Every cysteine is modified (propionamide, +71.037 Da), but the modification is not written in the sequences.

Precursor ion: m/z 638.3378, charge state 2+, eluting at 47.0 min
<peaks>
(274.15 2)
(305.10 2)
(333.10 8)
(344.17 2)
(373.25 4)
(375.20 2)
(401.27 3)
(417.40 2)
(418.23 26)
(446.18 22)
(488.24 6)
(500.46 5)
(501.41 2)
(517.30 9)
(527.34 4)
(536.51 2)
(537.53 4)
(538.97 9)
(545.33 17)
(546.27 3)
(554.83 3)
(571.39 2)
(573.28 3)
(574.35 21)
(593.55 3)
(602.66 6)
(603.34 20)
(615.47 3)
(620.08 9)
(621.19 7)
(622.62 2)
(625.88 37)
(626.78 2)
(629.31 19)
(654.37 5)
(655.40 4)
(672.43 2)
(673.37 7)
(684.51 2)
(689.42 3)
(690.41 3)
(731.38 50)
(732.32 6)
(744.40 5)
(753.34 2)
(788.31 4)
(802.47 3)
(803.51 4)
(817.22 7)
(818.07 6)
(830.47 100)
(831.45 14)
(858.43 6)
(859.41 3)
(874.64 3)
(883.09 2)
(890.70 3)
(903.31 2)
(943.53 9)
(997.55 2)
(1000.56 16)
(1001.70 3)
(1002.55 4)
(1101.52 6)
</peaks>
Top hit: AGFGIVQDDVVR
Confidence: 99%
PTMs: none
Calculated monoisotopic mass: 1274.6619 Da
Error: -0.7 ppm
Neutral mass: 1274.661 Da
Order not shown by the fragments: A1-G2
What each peak is: 274.15: y2 | 305.10: a4 | 333.10: b4 | 373.25: y3 | 418.23: a5 | 446.18: b5 | 488.24: y4 | 517.30: a6 | 527.34: b6-H2O | 545.33: b6 | 546.27: b6 isotope | 574.35: y10 2+ | 603.34: y5 | 629.31: precursor-H2O 2+ | 673.37: b7 | 731.38: y6 | 732.32: y6 isotope | 788.31: b8 | 830.47: y7 | 831.45: y7 isotope | 943.53: y8 | 1000.56: y9 | 1001.70: y9 isotope | 1002.55: b10 | 1101.52: b11

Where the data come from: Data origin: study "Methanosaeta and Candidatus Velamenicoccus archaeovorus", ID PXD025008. Sample conditions: run type: fraction series; organism: Methanosaeta and Candidatus Velamenicoccus archaeovorus (enrichment culture); material: cells; medium: methanogenic medium with limonene as carbon source; extract: 10 000 S pellet (10kS cells); fraction: gel slice 02. The protease used was trypsin. Instrument: LTQ Orbitrap Velos; fragmentation: CID. Fragment tolerance: 0.5 m/z.